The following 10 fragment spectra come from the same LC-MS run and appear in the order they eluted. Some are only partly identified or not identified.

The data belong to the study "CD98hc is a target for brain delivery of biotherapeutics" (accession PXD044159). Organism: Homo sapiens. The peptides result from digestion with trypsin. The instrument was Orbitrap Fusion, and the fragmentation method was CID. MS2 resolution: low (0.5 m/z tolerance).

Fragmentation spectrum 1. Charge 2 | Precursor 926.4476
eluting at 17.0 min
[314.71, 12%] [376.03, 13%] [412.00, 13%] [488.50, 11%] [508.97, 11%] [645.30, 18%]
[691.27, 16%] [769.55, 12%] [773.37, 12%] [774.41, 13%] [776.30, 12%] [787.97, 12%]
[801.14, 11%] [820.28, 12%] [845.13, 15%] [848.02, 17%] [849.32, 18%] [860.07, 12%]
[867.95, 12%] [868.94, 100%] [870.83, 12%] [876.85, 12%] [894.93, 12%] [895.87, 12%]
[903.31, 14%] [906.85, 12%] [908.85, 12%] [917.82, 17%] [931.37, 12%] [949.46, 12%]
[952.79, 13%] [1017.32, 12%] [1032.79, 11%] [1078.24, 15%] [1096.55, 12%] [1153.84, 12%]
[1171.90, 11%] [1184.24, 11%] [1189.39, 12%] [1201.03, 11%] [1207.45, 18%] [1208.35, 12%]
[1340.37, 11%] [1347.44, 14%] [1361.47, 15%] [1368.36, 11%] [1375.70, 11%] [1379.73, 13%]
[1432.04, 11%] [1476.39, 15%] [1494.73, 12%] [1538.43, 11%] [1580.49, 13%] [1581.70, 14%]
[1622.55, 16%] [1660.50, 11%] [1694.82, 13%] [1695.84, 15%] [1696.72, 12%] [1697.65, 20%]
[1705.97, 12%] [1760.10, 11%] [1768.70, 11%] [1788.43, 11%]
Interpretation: DK(tmt)GDEEEEGEEK(tmt), 99%
Ion assignments: 868.94 [y11 2+] | 645.30 [b4] | 1207.45 [y8] | 691.27 [y4] | 1476.39 [b11] | 1078.24 [y7] | 1361.47 [y10-H2O] | 903.31 [b6] | 1347.44 [b10] | 774.41 [b5] | 1379.73 [y10] | 376.03 [y1] | 820.28 [y5] | 931.37 [y6-H2O] | 1189.39 [y8-H2O] | 949.46 [y6] | 1208.35 [y8 13C]

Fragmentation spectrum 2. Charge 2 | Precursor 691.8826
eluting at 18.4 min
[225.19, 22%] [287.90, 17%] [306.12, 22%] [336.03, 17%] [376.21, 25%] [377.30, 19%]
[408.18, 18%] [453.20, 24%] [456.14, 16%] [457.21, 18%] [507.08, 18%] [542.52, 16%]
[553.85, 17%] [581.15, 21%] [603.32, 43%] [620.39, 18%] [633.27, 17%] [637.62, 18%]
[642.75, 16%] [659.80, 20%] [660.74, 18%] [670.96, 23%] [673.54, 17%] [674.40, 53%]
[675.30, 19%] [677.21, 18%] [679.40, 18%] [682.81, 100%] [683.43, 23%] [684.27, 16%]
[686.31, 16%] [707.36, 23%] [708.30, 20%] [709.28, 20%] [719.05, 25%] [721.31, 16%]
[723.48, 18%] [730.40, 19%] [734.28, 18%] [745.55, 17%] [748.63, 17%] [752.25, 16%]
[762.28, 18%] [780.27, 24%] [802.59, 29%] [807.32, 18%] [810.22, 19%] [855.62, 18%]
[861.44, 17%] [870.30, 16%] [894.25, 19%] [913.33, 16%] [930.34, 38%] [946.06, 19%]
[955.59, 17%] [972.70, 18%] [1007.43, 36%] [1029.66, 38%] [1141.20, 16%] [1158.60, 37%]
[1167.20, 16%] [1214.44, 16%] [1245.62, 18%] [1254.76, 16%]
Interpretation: HSEVQQANLK(tmt), 99%
Ion assignments: 682.81 [precursor-H2O 2+] | 674.40 [y4] | 603.32 [y3] | 1029.66 [y7] | 930.34 [y6] | 1158.60 [y8] | 1007.43 [b9] | 376.21 [y1] | 453.20 [b4] | 780.27 [b7] | 581.15 [b5] | 709.28 [b6] | 675.30 [y4 13C] | 894.25 [b8] | 762.28 [b7-H2O] | 1245.62 [y9] | 336.03 [b3-H2O]

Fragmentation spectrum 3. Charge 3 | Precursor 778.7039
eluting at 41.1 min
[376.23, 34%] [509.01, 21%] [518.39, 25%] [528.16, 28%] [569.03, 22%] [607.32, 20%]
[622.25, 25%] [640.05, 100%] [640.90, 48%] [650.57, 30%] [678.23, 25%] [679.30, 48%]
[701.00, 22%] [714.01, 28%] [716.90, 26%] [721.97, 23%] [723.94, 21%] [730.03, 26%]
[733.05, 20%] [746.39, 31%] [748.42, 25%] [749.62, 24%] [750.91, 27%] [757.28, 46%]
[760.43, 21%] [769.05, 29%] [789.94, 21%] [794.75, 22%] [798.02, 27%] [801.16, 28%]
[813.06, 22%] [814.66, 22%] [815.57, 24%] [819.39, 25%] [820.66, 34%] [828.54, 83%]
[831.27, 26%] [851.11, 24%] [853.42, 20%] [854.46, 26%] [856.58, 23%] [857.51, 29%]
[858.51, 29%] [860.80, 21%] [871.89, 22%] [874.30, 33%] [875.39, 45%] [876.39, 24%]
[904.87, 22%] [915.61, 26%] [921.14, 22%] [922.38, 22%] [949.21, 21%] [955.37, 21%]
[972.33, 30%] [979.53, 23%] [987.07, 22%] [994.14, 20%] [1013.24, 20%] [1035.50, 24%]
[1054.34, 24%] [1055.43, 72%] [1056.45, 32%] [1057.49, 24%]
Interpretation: (tmt)-HSQTDQEPM(ox)C(cam)PVGMN(deam)K(tmt), 80%; alternatively (tmt)-HSQTDQEP(ox)MC(cam)PVGMN(deam)K(tmt), 15%
Ion assignments (top candidate): 640.05 [y9 2+] | 828.54 [b12 2+] | 1055.43 [b7] | 679.30 [y4] | 875.39 [y6] | 376.23 [y1] | 1056.45 [b7 13C] | 650.57 [b9 2+] | 769.05 [y11 2+] | 528.16 [b7 2+] | 622.25 [y3] | 518.39 [y7 2+] | 876.39 [y6 13C] | 1035.50 [y7]

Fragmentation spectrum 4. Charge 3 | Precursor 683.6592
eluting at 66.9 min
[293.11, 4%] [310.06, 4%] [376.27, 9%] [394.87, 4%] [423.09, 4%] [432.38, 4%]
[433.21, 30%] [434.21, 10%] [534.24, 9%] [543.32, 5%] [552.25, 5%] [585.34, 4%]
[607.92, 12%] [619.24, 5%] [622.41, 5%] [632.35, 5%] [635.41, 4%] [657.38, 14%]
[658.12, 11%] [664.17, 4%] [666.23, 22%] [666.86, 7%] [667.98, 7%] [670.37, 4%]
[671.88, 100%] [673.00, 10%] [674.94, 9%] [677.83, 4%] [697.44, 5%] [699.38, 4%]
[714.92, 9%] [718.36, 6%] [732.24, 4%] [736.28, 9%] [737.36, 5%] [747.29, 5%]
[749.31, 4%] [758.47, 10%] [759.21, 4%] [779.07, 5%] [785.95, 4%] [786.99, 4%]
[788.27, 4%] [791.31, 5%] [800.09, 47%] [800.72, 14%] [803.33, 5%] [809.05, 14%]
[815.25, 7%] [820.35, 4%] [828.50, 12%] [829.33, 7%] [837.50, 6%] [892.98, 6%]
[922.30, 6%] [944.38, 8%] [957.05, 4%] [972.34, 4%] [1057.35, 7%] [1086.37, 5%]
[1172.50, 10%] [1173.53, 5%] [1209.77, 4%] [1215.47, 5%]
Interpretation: (tmt)-C(cam)IC(cam)N(deam)SGYEVDSTGK(tmt), 85%; alternatively other, 15%
Ion assignments: 800.09 [b12-H2O 2+] | 433.21 [y2] | 657.38 [b9 2+] | 809.05 [b12 2+] | 607.92 [b8 2+] | 828.50 [b13-H2O 2+] | 758.47 [b11 2+] | 434.21 [y2 13C] | 714.92 [b10 2+] | 736.28 [y5] | 376.27 [y1] | 534.24 [y3] | 922.30 [b6] | 718.36 [y5-H2O] | 737.36 [y5 13C] | 543.32 [b7 2+]

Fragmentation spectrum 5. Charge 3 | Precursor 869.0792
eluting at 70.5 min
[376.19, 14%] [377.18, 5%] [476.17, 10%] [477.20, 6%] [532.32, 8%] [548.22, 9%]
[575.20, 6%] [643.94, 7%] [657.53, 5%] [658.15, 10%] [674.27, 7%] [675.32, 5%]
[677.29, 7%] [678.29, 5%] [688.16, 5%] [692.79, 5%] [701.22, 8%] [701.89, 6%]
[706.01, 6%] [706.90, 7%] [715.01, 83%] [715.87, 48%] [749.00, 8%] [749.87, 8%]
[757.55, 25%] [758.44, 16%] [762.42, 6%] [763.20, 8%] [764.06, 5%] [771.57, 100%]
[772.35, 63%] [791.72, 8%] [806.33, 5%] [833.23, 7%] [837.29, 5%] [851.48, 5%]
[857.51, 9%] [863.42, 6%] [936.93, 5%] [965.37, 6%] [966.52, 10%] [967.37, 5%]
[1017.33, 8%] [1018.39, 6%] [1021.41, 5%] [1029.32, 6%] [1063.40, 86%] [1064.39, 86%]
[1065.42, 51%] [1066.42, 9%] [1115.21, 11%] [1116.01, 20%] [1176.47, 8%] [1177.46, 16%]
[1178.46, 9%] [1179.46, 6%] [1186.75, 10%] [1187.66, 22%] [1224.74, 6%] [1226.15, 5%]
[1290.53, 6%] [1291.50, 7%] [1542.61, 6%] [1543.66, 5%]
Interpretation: (tmt)-MDVVGTGQC(cam)HNIPC(cam)EEGDK(tmt) as its M+1 isotope, 80%; alternatively (tmt)-MDVVGTGQC(cam)HN(deam)IPC(cam)EEGDK(tmt), 5%; alternatively other, 15%
Ion assignments (top candidate): 771.57 [b12 2+] | 1063.40 [y7] | 715.01 [b11 2+] | 1177.46 [b9] | 376.19 [y1] | 1115.21 [b18 2+] | 476.17 [b2] | 658.15 [b10 2+] | 1178.46 [b9 13C] | 548.22 [y3] | 1176.47 [y8] | 532.32 [y7 2+] | 1017.33 [b8] | 674.27 [b4] | 677.29 [y4] | 575.20 [b3] | 762.42 [b12-H2O 2+] | 1290.53 [y9] | 1018.39 [b8 13C] | 806.33 [y5] | 377.18 [y1 13C]

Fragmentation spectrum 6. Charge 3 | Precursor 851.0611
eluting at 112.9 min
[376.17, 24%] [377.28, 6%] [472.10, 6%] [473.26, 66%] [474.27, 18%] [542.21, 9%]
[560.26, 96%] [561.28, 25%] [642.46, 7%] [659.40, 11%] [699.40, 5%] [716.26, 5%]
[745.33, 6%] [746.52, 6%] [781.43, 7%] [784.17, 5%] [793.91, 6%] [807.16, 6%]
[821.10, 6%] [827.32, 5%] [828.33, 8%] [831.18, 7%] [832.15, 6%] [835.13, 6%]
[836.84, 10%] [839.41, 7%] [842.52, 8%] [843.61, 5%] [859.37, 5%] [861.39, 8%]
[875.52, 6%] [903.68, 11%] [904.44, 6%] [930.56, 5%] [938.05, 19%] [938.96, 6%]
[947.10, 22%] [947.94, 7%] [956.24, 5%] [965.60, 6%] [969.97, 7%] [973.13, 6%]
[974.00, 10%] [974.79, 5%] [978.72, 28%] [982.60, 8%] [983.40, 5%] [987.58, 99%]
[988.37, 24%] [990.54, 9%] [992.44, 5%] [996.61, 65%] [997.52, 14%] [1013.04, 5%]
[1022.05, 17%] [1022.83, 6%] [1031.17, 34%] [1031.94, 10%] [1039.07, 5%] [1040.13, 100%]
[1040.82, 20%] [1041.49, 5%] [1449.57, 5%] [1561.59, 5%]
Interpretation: DHFGLEGDEESTMLEDSVSPK(tmt), 90%
Ion assignments: 1040.13 [b19 2+] | 987.58 [b18-H2O 2+] | 560.26 [y3] | 473.26 [y2] | 996.61 [b18 2+] | 1031.17 [b19-H2O 2+] | 561.28 [y3 13C] | 376.17 [y1] | 947.10 [b17 2+] | 938.05 [b17-H2O 2+] | 474.27 [y2 13C] | 659.40 [y4] | 903.68 [b16 2+] | 836.84 [b15-H2O 2+] | 990.54 [y7] | 542.21 [a5 or y3-H2O] | 982.60 [y16-H2O 2+] | 861.39 [y6] | 781.43 [b14 2+] | 746.52 [y5] | 377.28 [y1 13C] | 1561.59 [b14] | 1039.07 [y17-H2O 2+]

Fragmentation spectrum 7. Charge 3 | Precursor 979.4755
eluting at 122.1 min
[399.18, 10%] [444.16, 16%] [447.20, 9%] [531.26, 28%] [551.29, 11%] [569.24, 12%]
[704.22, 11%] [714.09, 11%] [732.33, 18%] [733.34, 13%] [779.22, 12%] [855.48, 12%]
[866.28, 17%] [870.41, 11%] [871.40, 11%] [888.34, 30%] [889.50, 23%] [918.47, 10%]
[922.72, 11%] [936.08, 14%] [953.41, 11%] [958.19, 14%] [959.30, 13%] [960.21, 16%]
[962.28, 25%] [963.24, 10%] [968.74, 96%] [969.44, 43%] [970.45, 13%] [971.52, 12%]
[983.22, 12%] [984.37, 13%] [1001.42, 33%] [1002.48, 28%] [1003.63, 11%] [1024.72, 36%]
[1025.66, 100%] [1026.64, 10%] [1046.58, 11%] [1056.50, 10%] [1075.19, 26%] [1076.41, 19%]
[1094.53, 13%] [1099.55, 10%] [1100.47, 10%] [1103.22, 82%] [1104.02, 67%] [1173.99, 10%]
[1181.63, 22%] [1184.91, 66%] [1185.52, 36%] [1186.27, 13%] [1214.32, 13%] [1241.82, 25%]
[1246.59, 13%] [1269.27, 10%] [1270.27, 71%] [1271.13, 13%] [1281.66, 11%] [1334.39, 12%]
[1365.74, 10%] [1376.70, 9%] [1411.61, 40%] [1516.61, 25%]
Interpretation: SPDVGLYGVIPEC(cam)GETYHSDLAEAK(tmt), 90%
Ion assignments: 968.74 [y15 2+] | 1103.22 [y18 2+] | 1184.91 [y19 2+] | 1024.72 [y16 2+] | 1001.42 [b10] | 888.34 [b9] | 962.28 [y7] | 732.33 [b7] | 569.24 [b6] | 855.48 [y13 2+] | 870.41 [b9-H2O] | 551.29 [b6-H2O] | 963.24 [y7 13C] | 399.18 [b4] | 1099.55 [y8] | 1376.70 [y23 2+] | 447.20 [y2]

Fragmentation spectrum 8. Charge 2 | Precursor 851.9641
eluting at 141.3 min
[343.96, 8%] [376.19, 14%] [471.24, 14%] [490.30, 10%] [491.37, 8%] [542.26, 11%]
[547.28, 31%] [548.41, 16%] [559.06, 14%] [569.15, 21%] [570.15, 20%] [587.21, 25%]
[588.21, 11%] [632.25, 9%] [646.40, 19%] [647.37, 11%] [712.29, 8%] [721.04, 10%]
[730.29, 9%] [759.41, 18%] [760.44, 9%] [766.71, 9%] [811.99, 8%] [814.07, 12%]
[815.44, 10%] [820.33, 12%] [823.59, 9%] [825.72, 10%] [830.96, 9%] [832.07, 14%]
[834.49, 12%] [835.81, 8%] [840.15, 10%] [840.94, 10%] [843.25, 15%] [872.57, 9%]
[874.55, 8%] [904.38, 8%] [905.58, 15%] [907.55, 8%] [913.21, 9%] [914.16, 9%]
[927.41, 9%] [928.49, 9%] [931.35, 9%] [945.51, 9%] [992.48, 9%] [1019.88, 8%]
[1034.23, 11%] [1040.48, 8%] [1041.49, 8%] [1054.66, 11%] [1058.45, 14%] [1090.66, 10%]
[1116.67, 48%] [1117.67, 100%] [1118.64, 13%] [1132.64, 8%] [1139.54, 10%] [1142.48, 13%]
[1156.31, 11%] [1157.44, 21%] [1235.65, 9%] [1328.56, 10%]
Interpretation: EDENVPFLLVGNK(tmt), 99%
Ion assignments: 1116.67 [y8] | 547.28 [y3] | 587.21 [b5] | 569.15 [b5-H2O] | 646.40 [y4] | 759.41 [y5] | 376.19 [y1] | 588.21 [b5 13C] | 647.37 [y4 13C] | 490.30 [y2] | 1139.54 [b10-NH3] | 760.44 [y5 13C] | 927.41 [b8-NH3] | 872.57 [y6] | 1040.48 [b9-NH3]

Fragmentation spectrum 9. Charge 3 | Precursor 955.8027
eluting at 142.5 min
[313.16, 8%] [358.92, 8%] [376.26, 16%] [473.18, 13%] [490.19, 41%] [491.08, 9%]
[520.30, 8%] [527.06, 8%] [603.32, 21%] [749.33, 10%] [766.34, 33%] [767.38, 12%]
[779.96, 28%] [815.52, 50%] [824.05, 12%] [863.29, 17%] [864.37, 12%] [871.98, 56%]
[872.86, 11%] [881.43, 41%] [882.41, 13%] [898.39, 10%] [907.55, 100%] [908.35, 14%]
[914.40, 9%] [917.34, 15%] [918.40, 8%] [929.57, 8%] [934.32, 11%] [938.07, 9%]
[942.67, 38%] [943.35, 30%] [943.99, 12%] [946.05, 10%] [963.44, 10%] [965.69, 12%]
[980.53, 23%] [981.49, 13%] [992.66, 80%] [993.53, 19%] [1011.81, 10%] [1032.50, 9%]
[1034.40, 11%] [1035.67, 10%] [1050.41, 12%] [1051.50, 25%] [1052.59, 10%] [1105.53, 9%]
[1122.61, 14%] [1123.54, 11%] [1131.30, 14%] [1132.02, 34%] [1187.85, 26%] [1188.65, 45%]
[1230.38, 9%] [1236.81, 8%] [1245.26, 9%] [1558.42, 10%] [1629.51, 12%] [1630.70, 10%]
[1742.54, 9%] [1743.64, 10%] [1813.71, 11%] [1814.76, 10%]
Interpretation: (tmt)-EPAC(cam)DDPDTEQAALAAVDYINK(tmt) as its M+1 isotope, 55%; alternatively (tmt)-EPAC(cam)DDPDTEQ(deam)AALAAVDYINK(tmt), 15%; alternatively other, 30%
Ion assignments (top candidate): 907.55 [b15 2+] | 992.66 [b17 2+] | 871.98 [b14 2+] | 815.52 [b13 2+] | 490.19 [y2] | 881.43 [y5] | 942.67 [b16 2+] | 766.34 [y4] | 779.96 [b12 2+] | 1187.85 [b20 2+] | 1051.50 [y7] | 980.53 [y6] | 603.32 [y3] | 376.26 [y1] | 917.34 [b6] | 1131.30 [b19 2+] | 1122.61 [y8] | 882.41 [y5 13C] | 473.18 [y2-NH3] | 981.49 [y6 13C] | 1050.41 [b18 2+] | 965.69 [y16-H2O 2+] | 1629.51 [b13] | 767.38 [y4 13C] | 1123.54 [y8 13C] | 1813.71 [b15] | 963.44 [y6-NH3] | 1052.59 [y7 13C] | 1814.76 [b15 13C] | 1630.70 [b13 13C] | 898.39 [b15-H2O 2+] | 491.08 [y2 13C] | 1032.50 [y17 2+] | 1105.53 [y8-NH3] | 1230.38 [b9] | 1245.26 [b21 2+] | 918.40 [b6 13C]

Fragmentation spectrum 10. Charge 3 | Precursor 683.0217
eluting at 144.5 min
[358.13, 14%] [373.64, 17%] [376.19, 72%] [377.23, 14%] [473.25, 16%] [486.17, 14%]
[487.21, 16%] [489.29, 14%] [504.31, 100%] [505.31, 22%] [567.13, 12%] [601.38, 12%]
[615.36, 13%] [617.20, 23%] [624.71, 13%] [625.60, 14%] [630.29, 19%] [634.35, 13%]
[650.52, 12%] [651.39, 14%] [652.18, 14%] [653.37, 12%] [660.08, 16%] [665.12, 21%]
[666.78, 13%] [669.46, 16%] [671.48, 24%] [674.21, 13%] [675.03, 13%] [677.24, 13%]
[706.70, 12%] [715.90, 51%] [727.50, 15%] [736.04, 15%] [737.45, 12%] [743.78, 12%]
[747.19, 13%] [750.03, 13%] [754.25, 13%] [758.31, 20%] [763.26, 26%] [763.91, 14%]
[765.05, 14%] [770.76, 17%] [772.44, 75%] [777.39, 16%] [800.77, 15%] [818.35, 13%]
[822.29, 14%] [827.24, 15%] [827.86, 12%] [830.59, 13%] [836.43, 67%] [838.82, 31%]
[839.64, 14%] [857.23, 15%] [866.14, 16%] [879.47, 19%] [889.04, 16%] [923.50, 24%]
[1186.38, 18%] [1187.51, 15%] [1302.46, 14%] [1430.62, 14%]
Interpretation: ASIVDDIHSTFDELQK(tmt), 99%
Ion assignments: 504.31 [y2] | 772.44 [b14 2+] | 376.19 [y1] | 836.43 [b15 2+] | 715.90 [b13 2+] | 838.82 [y12 2+] | 763.26 [b14-H2O 2+] | 617.20 [y3] | 505.31 [y2 13C] | 1186.38 [b11] | 373.64 [y4 2+] | 487.21 [y2-NH3] | 1187.51 [b11 13C] | 651.39 [b12 2+] | 377.23 [y1 13C] | 1430.62 [b13] | 486.17 [b5] | 677.24 [precursor-H2O 3+]